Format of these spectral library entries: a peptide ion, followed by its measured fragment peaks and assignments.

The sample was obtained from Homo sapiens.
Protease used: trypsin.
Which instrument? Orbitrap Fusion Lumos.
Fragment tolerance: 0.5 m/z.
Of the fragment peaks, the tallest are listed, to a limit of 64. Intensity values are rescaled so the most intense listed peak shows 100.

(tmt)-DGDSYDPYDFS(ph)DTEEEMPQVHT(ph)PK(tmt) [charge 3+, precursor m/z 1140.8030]
473.25/31 (y2), 474.33/4 (y2 M+1), 509.37/4 (y7-H3PO4^2+), 517.24/11 (b3), 556.19/3 (y3-H3PO4), 558.36/15 (y7^2+), 575.41/9, 693.22/4
694.36/3, 743.76/4, 752.87/3 (y10^2+), 806.31/3, 808.32/5, 818.68/3, 819.28/3, 864.25/4 (b6-H2O)
868.28/21 (y12^2+), 880.59/5, 882.27/49 (b6), 883.46/22 (b6 M+1), 909.25/5, 923.20/4, 925.91/5, 938.13/4
949.44/5, 978.29/6, 984.60/7, 988.46/7, 1017.88/12, 1033.72/30 (y15-H3PO4^2+), 1069.35/16, 1075.76/100
1076.95/16, 1088.09/12 (b16^2+), 1115.24/18, 1116.29/16, 1120.87/21, 1123.02/36, 1172.62/10 (y17-H3PO4^2+), 1180.34/5
1212.39/12 (y17-H2O^2+), 1220.78/14, 1221.76/34 (y17^2+), 1257.42/17 (b9), 1258.39/3 (b9 M+1), 1259.09/4, 1270.51/25 (y18^2+), 1306.41/3 (b20-H2O^2+)
1327.02/3, 1328.42/4, 1367.69/4, 1368.43/3, 1376.54/11 (a10), 1377.38/7, 1404.63/7 (b10), 1417.49/3
1425.71/27 (b22-H3PO4^2+), 1452.85/8 (y21^2+), 1473.74/4, 1474.85/7, 1490.23/3, 1534.52/4, 1538.65/3 (y23^2+), 1588.57/7 (b12-H3PO4)
Est. probability: 98%

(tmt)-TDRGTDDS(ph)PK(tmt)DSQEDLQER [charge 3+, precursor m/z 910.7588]
429.63/9, 438.52/10 (b6^2+), 446.20/12 (b2), 447.14/3 (b2 M+1), 487.00/11 (b7-H2O^2+ or y10-H2O^3+), 495.92/32 (b7^2+), 527.33/13 (y4-H2O), 528.42/3 (y4-H2O M+1)
539.45/4, 545.32/67 (y4), 546.24/17 (y4 M+1), 560.41/6 (y9^2+), 602.15/5 (b3), 625.42/3, 643.42/3 (y5-NH3), 657.49/4
660.44/9 (y5), 661.48/4 (y5 M+1), 677.59/3, 730.33/14, 738.67/12, 778.55/15 (y11-H2O^2+), 787.83/95 (y11^2+), 806.78/27 (b10^2+)
815.17/77 (b11-H3PO4^2+), 821.87/51 (y12-H3PO4^2+), 822.62/79, 831.33/61, 862.29/70, 864.13/100 (b11^2+), 866.38/74, 892.84/91
899.04/31, 972.47/32 (b7-H2O), 986.61/27, 987.60/11, 990.55/73 (b7), 991.77/37, 1004.52/60 (y8), 1005.53/34 (y8 M+1)
1035.94/22 (b14^2+), 1044.88/48 (b15-H3PO4^2+), 1059.55/22 (b8-H3PO4), 1084.57/7 (b15-H2O^2+), 1085.49/9, 1093.67/24 (b15^2+), 1094.42/11 (y17-H3PO4^2+), 1095.23/6
1143.65/11, 1214.40/5 (b17^2+), 1221.05/9, 1230.15/26, 1231.14/11, 1238.54/13, 1239.36/12, 1240.09/7
1253.66/9, 1279.52/5, 1288.38/4, 1487.69/3, 1573.79/3 (y11), 1603.62/3, 1643.65/4, 1740.58/3
Est. probability: 99%

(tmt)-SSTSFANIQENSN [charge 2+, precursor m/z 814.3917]
305.15/7, 316.17/4 (y3-H2O), 317.14/8, 334.25/7 (y3), 427.17/4, 428.29/5, 442.16/4, 445.21/4 (y4-H2O)
446.20/6 (y4-NH3), 463.19/12 (y4), 494.19/5, 494.94/10, 505.34/9 (b3), 519.39/4, 531.19/4, 548.29/5
556.26/6, 573.18/14 (y5-H2O), 574.30/16 (b4-H2O or y5-NH3), 588.85/6, 591.32/60 (y5), 592.45/15, 646.19/9, 646.97/4
647.93/10, 664.12/5, 669.89/8, 704.54/21 (y6), 707.14/12, 710.41/19, 712.89/9, 739.59/55 (b5)
748.45/91, 774.85/54, 787.74/13, 793.23/12, 796.78/86, 802.46/39, 805.61/65 (prec-H2O^2+), 832.40/18
872.55/4 (y8-NH3), 876.25/5, 889.58/40 (y8), 890.77/5 (y8 M+1), 893.28/4, 924.50/24 (b7), 938.22/4, 947.29/45
975.92/27, 987.67/7, 995.67/8, 1004.35/28, 1036.47/10 (y9), 1037.54/95 (b8), 1060.02/10, 1060.81/4
1069.07/100, 1088.78/5, 1097.47/22, 1123.55/6 (y10), 1155.13/9, 1165.57/38 (b9), 1294.67/27 (b10), 1408.70/8 (b11)
Est. probability: 99%

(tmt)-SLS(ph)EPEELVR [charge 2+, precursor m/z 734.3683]
230.22/8, 257.12/2 (y2-NH3), 289.29/3 (a1), 298.19/3, 299.29/4, 302.77/3, 307.18/4, 317.22/14 (b1)
356.32/7, 363.06/3, 376.34/4, 387.19/20 (y3), 402.49/4, 427.91/5, 430.25/16 (b2), 447.22/7
451.39/12, 483.39/5, 492.23/11, 498.59/7, 499.36/39 (b3-H3PO4), 516.25/35 (y4), 517.34/4 (y4 M+1), 548.87/4
574.17/4, 592.19/7, 600.33/10, 604.35/21, 605.40/11, 628.40/100 (b4-H3PO4), 667.37/13, 676.47/76
694.46/32, 701.90/15, 714.20/36, 716.37/41, 724.24/17, 725.44/62 (prec-H2O^2+), 742.49/91 (y6), 790.54/3
853.39/3 (y7-H2O), 854.45/26 (b6-H3PO4 or y7-NH3), 871.43/30 (y7), 872.53/4 (y7 M+1), 922.56/3, 940.41/20 (y8-H3PO4), 952.60/4, 983.51/39 (b7-H3PO4)
1020.32/3 (y8-H2O), 1038.50/2 (y8), 1053.53/13 (y9-H3PO4), 1081.40/5 (b7), 1096.58/15 (b8-H3PO4), 1122.64/4, 1140.72/12, 1195.63/21 (b9-H3PO4)
1197.72/5, 1211.61/4, 1212.61/6, 1213.52/10, 1214.53/14, 1215.62/17, 1293.59/5 (b9), 1300.30/4
Est. probability: 99%